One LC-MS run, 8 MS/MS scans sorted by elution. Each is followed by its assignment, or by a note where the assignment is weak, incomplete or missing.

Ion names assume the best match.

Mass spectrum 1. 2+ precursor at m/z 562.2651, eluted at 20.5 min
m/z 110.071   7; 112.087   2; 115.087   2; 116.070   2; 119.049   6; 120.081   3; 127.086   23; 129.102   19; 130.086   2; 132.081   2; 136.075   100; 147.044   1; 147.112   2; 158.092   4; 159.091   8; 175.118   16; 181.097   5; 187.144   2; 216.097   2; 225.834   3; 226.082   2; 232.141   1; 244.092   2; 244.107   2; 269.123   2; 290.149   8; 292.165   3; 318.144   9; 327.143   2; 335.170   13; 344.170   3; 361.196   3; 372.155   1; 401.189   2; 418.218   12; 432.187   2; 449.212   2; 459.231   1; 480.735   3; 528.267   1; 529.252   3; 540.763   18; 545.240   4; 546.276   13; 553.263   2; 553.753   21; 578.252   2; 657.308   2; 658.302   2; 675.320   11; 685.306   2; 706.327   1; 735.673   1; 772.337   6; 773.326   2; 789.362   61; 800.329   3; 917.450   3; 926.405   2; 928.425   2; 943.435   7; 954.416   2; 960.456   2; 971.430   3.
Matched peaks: imm. R-NH3 at 112.087 | imm. Y at 136.075 | y1-NH3 at 158.092 | imm. W at 159.091 | y1 at 175.118 | NE-CO internal at 216.097 | NE-H2O internal at 226.082 | NE internal at 244.092 | GW internal at 244.107 | b2-NH3 at 318.144 | b2 at 335.170 | y2-NH3 at 344.170 | y2 at 361.196 | y3-NH3 at 401.189 | y3 at 418.218 | b3-NH3 at 432.187 | b3 at 449.212 | y7^2 at 480.735 | y4-H2O at 528.267 | y4-NH3 at 529.252 | y4 at 546.276 | precursor-H2O^2 at 553.263 | precursor-NH3^2 at 553.753 | b4 at 578.252 | y5-H2O at 657.308 | y5 at 675.320 | y6-NH3 at 772.337 | y6 at 789.362 | y7-NH3 at 943.435 | y7 at 960.456
Likeliest peptide: YK[+43.0058]NEQGWR, leaning; else [+43.0058]-YKNEQGWR, doubtful
These differ only in where the modification sits.
Taxon: Homo sapiens

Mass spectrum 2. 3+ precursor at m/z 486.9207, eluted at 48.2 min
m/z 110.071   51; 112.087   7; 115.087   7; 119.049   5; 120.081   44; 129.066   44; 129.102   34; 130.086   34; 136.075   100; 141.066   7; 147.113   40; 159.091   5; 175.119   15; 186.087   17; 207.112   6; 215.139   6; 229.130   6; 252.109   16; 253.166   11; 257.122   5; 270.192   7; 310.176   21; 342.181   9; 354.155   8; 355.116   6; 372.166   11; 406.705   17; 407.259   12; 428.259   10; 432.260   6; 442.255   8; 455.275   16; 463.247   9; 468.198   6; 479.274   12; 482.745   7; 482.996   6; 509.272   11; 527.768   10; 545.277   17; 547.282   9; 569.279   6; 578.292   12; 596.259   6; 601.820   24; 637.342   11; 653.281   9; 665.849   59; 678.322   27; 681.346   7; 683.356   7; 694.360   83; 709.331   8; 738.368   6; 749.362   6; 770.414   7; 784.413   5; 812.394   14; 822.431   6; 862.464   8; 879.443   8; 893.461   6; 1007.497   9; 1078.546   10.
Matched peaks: imm. H at 110.071 | b2 at 129.066 | y1-H2O at 129.102 | y1-NH3 at 130.086 | imm. Y at 136.075 | y1 at 147.113 | b3 at 186.087 | a4 at 229.130 | b4 at 257.122 | y2 at 310.176 | C[+57.0215]H[+57.0215] internal at 355.116 | LC[+57.0215]H[+57.0215] internal at 468.198 | y5 at 509.272 | y9^2 at 545.277 | y10^2 at 601.820 | y11^2 at 637.342 | y12^2 at 665.849 | y13^2 at 694.360 | b11 at 1078.546
Likeliest peptide: AGGALC[+57.0215]H[+57.0215]ILGAAYK, leaning

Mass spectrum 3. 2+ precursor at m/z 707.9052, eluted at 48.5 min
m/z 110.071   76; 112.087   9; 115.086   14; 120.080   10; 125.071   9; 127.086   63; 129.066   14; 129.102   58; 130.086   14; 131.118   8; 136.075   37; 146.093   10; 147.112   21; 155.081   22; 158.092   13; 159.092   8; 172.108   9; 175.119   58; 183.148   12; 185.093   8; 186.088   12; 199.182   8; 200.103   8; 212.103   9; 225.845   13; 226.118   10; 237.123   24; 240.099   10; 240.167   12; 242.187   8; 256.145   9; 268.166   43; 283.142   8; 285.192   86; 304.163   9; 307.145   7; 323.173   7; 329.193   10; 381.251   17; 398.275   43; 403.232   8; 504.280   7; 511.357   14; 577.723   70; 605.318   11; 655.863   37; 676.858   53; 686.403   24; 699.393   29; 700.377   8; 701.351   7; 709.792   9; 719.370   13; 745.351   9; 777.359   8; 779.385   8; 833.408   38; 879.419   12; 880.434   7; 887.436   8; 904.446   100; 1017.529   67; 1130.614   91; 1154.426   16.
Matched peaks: imm. R-NH3 at 112.087 | a1 at 129.102 | y1-NH3 at 158.092 | y1 at 175.119 | AN internal at 186.088 | KL internal at 242.187 | b2-NH3 at 268.166 | b2 at 285.192 | y2 at 304.163 | b3-NH3 at 381.251 | b3 at 398.275 | y3 at 403.232 | y4 at 504.280 | b4 at 511.357 | y5 at 605.318 | precursor-NH3^2 at 699.393 | y6-H2O at 701.351 | y6 at 719.370 | y7 at 833.408 | y8 at 904.446 | y9 at 1017.529 | y10 at 1130.614
Likeliest peptide: [+43.0058]-LKLIANNTTVER, leaning; else LK[+43.0058]LIANNTTVER, doubtful
These differ only in where the modification sits.
Taxon: Homo sapiens

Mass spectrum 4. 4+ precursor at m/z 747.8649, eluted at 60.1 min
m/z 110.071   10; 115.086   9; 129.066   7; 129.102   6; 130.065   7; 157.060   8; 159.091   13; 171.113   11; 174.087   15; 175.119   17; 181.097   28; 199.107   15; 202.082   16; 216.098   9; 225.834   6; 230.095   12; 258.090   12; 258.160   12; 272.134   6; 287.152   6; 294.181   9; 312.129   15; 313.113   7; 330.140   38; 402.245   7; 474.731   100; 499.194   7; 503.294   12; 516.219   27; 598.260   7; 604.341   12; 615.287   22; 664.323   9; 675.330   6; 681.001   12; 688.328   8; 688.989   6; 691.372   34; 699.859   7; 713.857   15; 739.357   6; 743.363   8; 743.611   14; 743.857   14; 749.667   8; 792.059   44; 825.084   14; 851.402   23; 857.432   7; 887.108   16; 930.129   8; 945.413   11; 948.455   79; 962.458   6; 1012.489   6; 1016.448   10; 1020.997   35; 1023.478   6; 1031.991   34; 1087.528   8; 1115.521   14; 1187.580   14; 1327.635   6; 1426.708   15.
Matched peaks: imm. H at 110.071 | imm. W at 159.091 | AV internal at 171.113 | a2 at 174.087 | y1 at 175.119 | PT-H2O internal at 181.097 | PT internal at 199.107 | b2 at 202.082 | SQ internal at 216.098 | PC[+57.0215]-CO internal at 230.095 | PC[+57.0215] internal at 258.090 | y2-NH3 at 272.134 | b3-H2O at 312.129 | b3-NH3 at 313.113 | b3 at 330.140 | y3 at 402.245 | y8^2 at 474.731 | b4-NH3 at 499.194 | y4 at 503.294 | b4 at 516.219 | b5-NH3 at 598.260 | y5 at 604.341 | b5 at 615.287 | b18^3 at 681.001 | y18^3 at 688.328 | y6 at 691.372 | precursor-H2O^4 at 743.363 | precursor-NH3^4 at 743.611 | precursor-NH3^4 M+1 at 743.857 | y21^3 at 792.059 | y22^3 at 825.084 | y7 at 851.402 | y23^3 at 887.108 | y8 at 948.455 | b17-H2O^2 at 962.458 | b18-NH3^2 at 1012.489 | b18^2 at 1020.997 | y18-NH3^2 at 1023.478 | y18^2 at 1031.991 | y21^2 at 1187.580
Likeliest peptide: NSQWVPTLPNSSHH[+57.0215]LDAVPC[+57.0215]STTINR, doubtful; else NSQWVPTLPNSSH[+57.0215]HLDAVPC[+57.0215]STTINR, doubtful; else NSQWVPTLPNSSHHLD[+57.0215]AVPC[+57.0215]STTINR, doubtful
These differ only in where the modification sits.

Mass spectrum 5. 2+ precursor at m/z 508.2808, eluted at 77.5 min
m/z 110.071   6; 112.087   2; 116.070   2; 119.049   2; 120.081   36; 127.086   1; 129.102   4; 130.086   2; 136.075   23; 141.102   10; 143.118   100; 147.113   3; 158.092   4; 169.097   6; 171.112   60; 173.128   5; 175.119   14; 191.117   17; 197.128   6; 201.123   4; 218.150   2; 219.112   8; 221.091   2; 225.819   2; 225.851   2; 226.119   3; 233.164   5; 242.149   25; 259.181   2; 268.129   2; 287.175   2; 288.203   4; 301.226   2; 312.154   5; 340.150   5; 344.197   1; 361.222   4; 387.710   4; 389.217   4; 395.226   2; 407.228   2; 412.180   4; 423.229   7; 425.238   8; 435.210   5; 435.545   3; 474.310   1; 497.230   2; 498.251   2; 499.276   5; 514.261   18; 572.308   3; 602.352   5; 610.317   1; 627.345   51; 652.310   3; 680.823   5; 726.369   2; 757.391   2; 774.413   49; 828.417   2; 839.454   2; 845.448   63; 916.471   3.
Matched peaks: imm. R-NH3 at 112.087 | imm. F at 120.081 | a2 at 143.118 | y1-NH3 at 158.092 | b2 at 171.112 | y1 at 175.119 | AF-CO internal at 191.117 | AF internal at 219.112 | b3 at 242.149 | y2 at 288.203 | LD[-18.0106]E internal at 340.150 | a4 at 361.222 | y6^2 at 387.710 | b4 at 389.217 | y7^2 at 423.229 | y4-NH3 at 497.230 | precursor-H2O^2 at 499.276 | y4 at 514.261 | y5-NH3 at 610.317 | y5 at 627.345 | y6-NH3 at 757.391 | y6 at 774.413 | y7-NH3 at 828.417 | y7 at 845.448
Likeliest peptide: GLAFLD[-18.0106]ELR, tentative; else GLAFLDE[-18.0106]LR, doubtful
These differ only in where the modification sits.
Taxon: Homo sapiens

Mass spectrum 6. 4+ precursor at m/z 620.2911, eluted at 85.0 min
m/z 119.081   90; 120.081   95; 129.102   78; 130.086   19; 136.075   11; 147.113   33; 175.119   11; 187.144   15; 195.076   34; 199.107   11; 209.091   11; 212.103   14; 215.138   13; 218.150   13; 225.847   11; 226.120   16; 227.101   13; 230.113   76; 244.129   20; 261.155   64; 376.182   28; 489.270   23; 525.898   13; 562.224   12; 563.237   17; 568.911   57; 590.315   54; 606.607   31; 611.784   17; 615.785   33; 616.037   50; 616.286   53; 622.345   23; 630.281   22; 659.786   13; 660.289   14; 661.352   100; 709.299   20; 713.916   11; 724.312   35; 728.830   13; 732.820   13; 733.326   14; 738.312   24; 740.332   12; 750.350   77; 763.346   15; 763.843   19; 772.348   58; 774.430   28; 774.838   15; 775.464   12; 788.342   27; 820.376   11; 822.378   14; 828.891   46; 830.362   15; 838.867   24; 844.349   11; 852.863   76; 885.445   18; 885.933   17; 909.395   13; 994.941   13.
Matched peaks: imm. F at 120.081 | y1-H2O at 129.102 | y1-NH3 at 130.086 | y1 at 147.113 | TL-CO internal at 187.144 | b2-H2O at 212.103 | TL internal at 215.138 | b2 at 230.113 | y2-NH3 at 244.129 | y2 at 261.155 | y3 at 376.182 | y4 at 489.270 | b5 at 562.224 | y5 at 590.315 | precursor-H2O^4 at 615.785 | precursor-NH3^4 at 616.037 | precursor-NH3^4 M+1 at 616.286 | y6 at 661.352 | b6 at 709.299 | y13^2 at 728.830 | y14-H2O^2 at 763.346 | y14-NH3^2 at 763.843 | y14^2 at 772.348 | y7 at 774.430 | y15-NH3^2 at 820.376 | b7 at 822.378 | y15^2 at 828.891 | y16^2 at 885.445
Likeliest peptide: TQMNSFLLSTASQQEIATLDNK with a calcium ion in place of two protons (+37.947 Da) (unlocalised), fairly confident
Taxon: Homo sapiens

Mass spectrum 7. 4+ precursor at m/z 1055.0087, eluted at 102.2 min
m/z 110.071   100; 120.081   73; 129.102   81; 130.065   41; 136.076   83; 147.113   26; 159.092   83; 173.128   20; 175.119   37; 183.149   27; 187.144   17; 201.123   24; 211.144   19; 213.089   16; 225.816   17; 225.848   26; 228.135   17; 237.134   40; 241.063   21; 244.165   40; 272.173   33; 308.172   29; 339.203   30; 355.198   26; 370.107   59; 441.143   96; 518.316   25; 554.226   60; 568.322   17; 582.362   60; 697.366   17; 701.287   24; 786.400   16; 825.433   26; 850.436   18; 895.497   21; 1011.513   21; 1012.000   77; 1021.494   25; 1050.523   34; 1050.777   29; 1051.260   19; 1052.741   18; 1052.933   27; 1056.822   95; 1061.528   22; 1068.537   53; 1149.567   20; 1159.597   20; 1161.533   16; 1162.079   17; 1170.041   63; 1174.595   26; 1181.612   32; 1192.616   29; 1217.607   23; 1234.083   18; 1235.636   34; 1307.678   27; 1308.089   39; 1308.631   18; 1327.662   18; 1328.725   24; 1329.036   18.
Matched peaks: imm. H at 110.071 | imm. Y at 136.076 | imm. W at 159.092 | y1 at 175.119 | b2 at 228.135 | y2 at 272.173 | PEK internal at 355.198 | y8 at 895.497 | y19^2 at 1012.000 | y20^2 at 1068.537 | b9 at 1217.607 | y12-NH3 at 1308.631
Likeliest peptide: QVLLH[+57.0215]WGYYPDSYDTWIPASEIEASVEDAPTPEKPR, doubtful

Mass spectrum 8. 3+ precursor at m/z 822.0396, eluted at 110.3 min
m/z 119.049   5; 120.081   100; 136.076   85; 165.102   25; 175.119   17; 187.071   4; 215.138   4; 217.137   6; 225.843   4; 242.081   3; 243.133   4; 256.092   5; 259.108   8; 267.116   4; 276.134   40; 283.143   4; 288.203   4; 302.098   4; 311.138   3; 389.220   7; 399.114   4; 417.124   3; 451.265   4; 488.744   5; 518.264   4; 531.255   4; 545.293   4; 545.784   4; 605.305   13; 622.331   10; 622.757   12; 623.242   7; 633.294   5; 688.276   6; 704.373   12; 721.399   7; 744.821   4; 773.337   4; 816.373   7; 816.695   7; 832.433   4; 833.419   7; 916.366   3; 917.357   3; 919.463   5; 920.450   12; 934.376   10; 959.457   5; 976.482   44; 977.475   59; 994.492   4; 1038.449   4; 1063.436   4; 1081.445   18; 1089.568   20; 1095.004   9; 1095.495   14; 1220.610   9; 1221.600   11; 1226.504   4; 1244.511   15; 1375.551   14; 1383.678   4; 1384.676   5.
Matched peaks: imm. F at 120.081 | imm. Y at 136.076 | y1 at 175.119 | GE internal at 187.071 | LE-CO internal at 215.138 | LE internal at 243.133 | GS[-18.0106]E internal at 256.092 | b2-NH3 at 259.108 | b2 at 276.134 | FY-CO internal at 283.143 | y2 at 288.203 | DGE internal at 302.098 | FY internal at 311.138 | b3 at 389.220 | EDDG internal at 417.124 | y3 at 451.265 | y9^2 at 488.744 | b4 at 518.264 | y10^2 at 545.293 | y5-NH3 at 605.305 | y5 at 622.331 | b5 at 633.294 | y6-NH3 at 704.373 | y6 at 721.399 | precursor-NH3^3 at 816.373 | y7-H2O at 832.433 | y7-NH3 at 833.419 | b8-H2O at 916.366 | b8-NH3 at 917.357 | y8 at 919.463 | b8 at 934.376 | y9-NH3 at 959.457 | y9 at 976.482 | y18^2 at 1038.449 | b9-H2O at 1063.436 | b9 at 1081.445 | y10 at 1089.568 | y19^2 at 1095.004 | y11 at 1220.610 | b10-H2O at 1226.504 | b10 at 1244.511 | b11 at 1375.551 | y12 at 1383.678 | y12 M+1 at 1384.676
Likeliest peptide: FQLEDDGEFYMIGS[-18.0106]EVGNYLR, tentative; else FQLEDDGEFYMIGSE[-18.0106]VGNYLR, tentative
These differ only in where the modification sits.
Taxon: Homo sapiens

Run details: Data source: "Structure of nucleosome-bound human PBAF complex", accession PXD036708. Source species: Homo sapiens. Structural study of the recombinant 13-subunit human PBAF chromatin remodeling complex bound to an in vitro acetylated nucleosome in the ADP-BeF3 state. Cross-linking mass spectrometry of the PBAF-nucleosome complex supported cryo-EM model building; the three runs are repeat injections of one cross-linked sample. Recorded for this sample: strain: Expi293F; material: purified recombinant PBAF complex bound to acetylated nucleosome; treatment: DSS cross-linking with ADP-BeF3. The protease used was trypsin. Instrument: Q Exactive, HCD.